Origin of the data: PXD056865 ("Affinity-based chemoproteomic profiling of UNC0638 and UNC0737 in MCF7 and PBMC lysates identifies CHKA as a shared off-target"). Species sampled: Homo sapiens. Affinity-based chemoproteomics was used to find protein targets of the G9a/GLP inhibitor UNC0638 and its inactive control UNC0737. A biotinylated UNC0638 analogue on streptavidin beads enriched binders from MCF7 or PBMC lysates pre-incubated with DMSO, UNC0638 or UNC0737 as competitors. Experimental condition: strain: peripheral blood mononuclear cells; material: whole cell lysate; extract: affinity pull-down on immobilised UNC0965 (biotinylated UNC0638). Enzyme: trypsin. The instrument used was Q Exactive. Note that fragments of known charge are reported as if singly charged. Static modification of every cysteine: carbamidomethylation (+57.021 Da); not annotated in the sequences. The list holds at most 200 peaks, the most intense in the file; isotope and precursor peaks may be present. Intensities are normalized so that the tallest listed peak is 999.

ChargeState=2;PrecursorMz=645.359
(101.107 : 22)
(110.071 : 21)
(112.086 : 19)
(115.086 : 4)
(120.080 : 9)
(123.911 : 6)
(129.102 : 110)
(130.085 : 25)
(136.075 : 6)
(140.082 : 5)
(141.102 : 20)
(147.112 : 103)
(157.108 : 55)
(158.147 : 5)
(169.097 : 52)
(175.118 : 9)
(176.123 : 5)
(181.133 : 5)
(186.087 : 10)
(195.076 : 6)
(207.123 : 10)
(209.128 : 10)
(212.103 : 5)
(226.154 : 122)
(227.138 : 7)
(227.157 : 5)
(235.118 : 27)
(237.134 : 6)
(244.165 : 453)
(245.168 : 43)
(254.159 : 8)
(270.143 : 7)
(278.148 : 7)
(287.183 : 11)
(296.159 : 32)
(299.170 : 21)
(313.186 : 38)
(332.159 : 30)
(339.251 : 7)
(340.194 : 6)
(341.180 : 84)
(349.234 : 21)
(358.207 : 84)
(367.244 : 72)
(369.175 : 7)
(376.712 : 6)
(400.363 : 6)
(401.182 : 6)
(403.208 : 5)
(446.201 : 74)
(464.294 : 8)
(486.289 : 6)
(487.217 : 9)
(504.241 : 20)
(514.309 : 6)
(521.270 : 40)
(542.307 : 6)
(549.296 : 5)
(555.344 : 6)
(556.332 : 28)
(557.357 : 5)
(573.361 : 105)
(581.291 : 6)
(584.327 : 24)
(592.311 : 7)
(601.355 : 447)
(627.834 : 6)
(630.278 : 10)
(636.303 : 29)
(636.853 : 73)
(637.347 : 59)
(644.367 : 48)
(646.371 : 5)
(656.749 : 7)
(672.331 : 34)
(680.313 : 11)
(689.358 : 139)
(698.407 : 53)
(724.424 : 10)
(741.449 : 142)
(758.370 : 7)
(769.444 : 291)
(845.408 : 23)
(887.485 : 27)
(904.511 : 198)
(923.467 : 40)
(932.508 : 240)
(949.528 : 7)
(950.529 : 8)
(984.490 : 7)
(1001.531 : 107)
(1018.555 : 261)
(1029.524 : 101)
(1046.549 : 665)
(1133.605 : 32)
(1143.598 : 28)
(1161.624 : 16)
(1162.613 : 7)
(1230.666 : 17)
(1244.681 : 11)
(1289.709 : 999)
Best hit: RPIPHPAYNPK (prob. 99%)
PTMs: none | Measured neutral mass: 1288.703 Da
Labelled peaks:
- y1, 147.112
- y2, 244.165
- y3, 358.207
- y4, 521.270
- y5, 592.311
- y6, 689.358
- y8, 923.467
- y10, 1133.605
- b2, 254.159
- b3, 367.244
- b4, 464.294
- b5, 601.355
- b6, 698.407
- b7, 769.444
- b8, 932.508
- b9, 1046.549
- b10, 1143.598
- y1-H2O, 129.102
- y1-NH3, 130.085
- y2-H2O, 226.154
- y2-NH3, 227.138
- y3-H2O, 340.194
- y3-NH3, 341.180
- y4-NH3, 504.241
- y6-NH3, 672.331
- b2-NH3, 237.134
- b3-H2O, 349.234
- b5-NH3, 584.327
- b7-NH3²⁺, 376.712
- b9-NH3, 1029.524
- a3, 339.251
- a5, 573.361
- a7, 741.449
- a8, 904.511
- a9, 1018.555
- precursor, 1289.709
- PA-CO internal, 141.102
- PA internal, 169.097
- PH-CO internal, 207.123
- NP internal, 212.103
- PH internal, 235.118
- PAY internal, 332.159
- PHPA internal, 403.208
- PAYN internal, 446.201
- PIPHP internal, 542.307
- PHPAYN internal, 680.313
- Imm-K, 101.107
- Imm-H, 110.071
- Imm-R-NH3, 112.086
- Imm-Y, 136.075
- y2-H2O isotope, 227.157
- y2 isotope, 245.168